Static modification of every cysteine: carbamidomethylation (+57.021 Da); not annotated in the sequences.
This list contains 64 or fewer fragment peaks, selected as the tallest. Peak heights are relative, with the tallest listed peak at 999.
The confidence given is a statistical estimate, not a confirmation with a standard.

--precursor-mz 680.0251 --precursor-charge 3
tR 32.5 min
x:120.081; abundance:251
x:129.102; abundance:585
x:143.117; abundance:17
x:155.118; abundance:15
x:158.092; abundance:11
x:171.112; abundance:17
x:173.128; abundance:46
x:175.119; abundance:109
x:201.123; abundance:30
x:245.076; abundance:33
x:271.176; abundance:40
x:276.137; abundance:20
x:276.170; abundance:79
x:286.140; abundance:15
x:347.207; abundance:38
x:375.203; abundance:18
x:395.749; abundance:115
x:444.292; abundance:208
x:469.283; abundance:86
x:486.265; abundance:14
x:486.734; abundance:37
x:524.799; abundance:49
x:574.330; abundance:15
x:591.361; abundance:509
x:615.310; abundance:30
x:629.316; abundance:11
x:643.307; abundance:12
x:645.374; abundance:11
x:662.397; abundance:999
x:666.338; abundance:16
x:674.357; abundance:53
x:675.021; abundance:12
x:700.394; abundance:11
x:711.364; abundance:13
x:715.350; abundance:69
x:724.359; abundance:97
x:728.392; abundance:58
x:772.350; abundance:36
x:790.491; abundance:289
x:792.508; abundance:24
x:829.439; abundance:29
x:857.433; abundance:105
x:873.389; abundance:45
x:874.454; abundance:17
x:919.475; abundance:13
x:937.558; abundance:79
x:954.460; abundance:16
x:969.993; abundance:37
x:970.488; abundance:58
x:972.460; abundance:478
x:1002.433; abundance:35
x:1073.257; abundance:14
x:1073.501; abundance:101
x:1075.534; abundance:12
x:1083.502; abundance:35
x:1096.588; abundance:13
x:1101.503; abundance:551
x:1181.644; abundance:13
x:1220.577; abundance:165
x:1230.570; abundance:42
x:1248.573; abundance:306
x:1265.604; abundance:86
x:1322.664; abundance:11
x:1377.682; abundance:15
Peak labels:
175.119,y(1) +R
444.292,y(4) +GVL
591.361,y(5) +F
662.397,y(6) +A
790.491,y(7) +K
395.749,y(7)++
937.558,y(8) +F
469.283,y(8)++
919.475,y(15)++
969.993,y(16)++ +T
201.123,b(2) +VT
486.265,b(4) +ER
615.310,b(5) +E
728.392,b(6) +L
857.433,b(7) +E
972.460,b(8) +D
486.734,b(8)++
1101.503,b(9) +E
1248.573,b(10) +F
724.359,b(12)++ +KA
158.092,y(1)-NH3
271.176,y(2)-NH3
574.330,y(5)-NH3
645.374,y(6)-NH3
524.799,y(9)-H2O++
711.364,b(6)-NH3
954.460,b(8)-H2O
1083.502,b(9)-H2O
1230.570,b(10)-H2O
715.350,b(12)-H2O++
173.128,a(2)
700.394,a(6)
829.439,a(7)
1073.501,a(9)
1220.577,a(10)
245.076,int(ED)
276.170,int(FK)
347.207,int(FKA)
375.203,int(AFGV)
120.081,imm. F
970.488,y(16)++ isotope
Peptide call: VTERELEDEFKAFGVLR
Posterior probability: 0.99
Mods: none | Elemental formula: C91H144N24O29 | Cleavages seen: 13 of 16 | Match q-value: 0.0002 | Neutral mass: 2037.053 Da | Order not shown by the fragments: E3-R4, G14-L16

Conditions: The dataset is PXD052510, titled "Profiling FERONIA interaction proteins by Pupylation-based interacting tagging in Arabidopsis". In terms of species, the sample is from Arabidopsis thaliana. Experimental condition: strain: Col-0; extract: anti-FLAG immunoprecipitation of pupylated proteins. The peptides result from digestion with trypsin. Spectra were recorded on Orbitrap Fusion Lumos using HCD fragmentation.